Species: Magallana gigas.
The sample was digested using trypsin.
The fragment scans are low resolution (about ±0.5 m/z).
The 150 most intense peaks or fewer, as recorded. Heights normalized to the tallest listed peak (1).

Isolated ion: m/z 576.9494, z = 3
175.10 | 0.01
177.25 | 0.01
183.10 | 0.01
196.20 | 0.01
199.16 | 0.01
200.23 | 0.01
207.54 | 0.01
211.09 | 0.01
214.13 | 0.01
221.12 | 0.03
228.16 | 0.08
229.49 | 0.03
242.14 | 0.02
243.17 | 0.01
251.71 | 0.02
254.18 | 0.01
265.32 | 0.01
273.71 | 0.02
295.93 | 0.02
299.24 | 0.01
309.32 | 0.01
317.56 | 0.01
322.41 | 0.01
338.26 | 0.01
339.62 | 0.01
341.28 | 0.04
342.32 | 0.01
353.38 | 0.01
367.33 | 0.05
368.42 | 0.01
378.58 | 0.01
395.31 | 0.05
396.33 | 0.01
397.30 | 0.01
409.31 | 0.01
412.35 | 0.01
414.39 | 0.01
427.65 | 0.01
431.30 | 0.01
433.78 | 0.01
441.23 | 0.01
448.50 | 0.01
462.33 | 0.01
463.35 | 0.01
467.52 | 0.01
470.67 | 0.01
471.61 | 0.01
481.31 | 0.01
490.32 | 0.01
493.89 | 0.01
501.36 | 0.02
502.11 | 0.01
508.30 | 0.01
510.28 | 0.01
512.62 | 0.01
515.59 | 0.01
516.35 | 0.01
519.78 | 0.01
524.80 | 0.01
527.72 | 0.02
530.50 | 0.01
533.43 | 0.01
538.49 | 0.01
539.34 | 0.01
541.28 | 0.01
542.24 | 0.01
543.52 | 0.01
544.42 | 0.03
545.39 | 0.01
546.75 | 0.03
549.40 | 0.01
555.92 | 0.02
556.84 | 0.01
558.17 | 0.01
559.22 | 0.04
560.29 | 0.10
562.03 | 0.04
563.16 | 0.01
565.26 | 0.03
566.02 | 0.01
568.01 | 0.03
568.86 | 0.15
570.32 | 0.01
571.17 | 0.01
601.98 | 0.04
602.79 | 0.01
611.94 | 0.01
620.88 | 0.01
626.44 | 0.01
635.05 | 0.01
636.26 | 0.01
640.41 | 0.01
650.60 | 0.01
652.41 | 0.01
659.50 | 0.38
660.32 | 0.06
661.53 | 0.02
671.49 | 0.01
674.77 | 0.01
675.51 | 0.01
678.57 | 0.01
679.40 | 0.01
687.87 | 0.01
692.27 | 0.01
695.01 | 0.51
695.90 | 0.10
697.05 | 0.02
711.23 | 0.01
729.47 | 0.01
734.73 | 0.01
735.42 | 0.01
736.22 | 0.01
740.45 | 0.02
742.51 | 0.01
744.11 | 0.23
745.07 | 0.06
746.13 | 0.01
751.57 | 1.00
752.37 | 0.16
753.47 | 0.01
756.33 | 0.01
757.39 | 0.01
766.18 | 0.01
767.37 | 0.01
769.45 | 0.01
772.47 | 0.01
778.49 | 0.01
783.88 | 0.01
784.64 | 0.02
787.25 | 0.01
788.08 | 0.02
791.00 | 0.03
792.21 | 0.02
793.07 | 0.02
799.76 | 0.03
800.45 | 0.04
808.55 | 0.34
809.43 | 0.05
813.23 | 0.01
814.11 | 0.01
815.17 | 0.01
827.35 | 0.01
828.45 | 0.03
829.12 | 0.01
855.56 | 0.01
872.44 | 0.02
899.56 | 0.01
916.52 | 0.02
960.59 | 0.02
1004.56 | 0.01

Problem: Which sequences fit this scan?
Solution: INLADDFLAWEHER, firm

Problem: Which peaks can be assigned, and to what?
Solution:
y3 2+: 221.12
b2: 228.16
b3: 341.28
y8 2+: 544.42
y9 2+: 601.98
y10 2+: 659.50
y11 2+: 695.01
y12 2+: 751.57
y13 2+: 808.55

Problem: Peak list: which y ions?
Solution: y3, y8, y9, y10, y11, y12 and y13.

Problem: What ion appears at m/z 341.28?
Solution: The annotation at m/z 341.28 is b3, which stands for the first 3 residues (INL), charge 1+.